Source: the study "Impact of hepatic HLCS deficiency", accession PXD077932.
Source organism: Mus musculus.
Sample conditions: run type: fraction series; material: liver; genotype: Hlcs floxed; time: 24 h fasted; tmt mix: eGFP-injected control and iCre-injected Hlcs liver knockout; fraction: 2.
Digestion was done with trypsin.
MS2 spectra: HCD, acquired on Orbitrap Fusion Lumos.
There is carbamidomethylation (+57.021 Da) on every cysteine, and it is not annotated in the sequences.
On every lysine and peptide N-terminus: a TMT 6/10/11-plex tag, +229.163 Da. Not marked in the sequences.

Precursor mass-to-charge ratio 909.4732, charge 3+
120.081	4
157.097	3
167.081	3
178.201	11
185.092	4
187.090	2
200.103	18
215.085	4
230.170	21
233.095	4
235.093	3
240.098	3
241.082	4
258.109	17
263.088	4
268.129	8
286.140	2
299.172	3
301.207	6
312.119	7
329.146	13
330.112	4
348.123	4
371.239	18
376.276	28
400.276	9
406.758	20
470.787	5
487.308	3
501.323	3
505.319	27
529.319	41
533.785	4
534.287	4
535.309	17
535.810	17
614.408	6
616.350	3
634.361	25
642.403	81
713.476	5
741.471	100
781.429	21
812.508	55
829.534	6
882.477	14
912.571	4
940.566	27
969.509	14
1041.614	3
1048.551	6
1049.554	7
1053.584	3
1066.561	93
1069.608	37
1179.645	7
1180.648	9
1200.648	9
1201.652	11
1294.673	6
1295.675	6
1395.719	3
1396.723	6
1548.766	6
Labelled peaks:
376.276,y1
505.319,y2
634.361,y3
781.429,y4
882.477,y5
969.509,y6
1066.561,y7
533.785,y7++
1179.645,y8
1294.673,y9
1395.719,y10
301.207,b1
400.276,b2
529.319,b3
642.403,b4
741.471,b5
812.508,b6
940.566,b7
1069.608,b8
1200.648,b9
487.308,y2-H2O
616.350,y3-H2O
1048.551,y7-H2O
501.323,a3
614.408,a4
713.476,a5
912.571,a7
1041.614,a8
157.097,internal PS-CO
167.081,internal PS-H2O
185.092,internal PS
200.103,internal AQ
215.085,internal MT-H2O
233.095,internal MT
235.093,internal MM-CO
240.098,internal QE-H2O
258.109,internal QE
263.088,internal MM
268.129,internal PST-H2O
286.140,internal PST
299.172,internal VAQ
329.146,internal AQE
330.112,internal MTD-H2O
348.123,internal MTD
120.081,immonium F
230.170,tag ion
534.287,y7++ isotope
1049.554,y7-H2O isotope
1180.648,y8 isotope
1201.652,b9 isotope
1295.675,y9 isotope
Putative peptide: AVEIVAQEMMTDLPSTFEEK (prob. 0.99)
Mods: only the fixed ones; Elemental formula: C114[13C]8H198N24[15N]2O39S2; Calculated monoisotopic mass: 2725.3960 Da; Precursor error: +0.6 ppm; Intensity explained: 87%; Cleavages seen: 19 of 19; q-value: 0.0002; Source protein: Sterol carrier protein 2 (Scp2, P32020)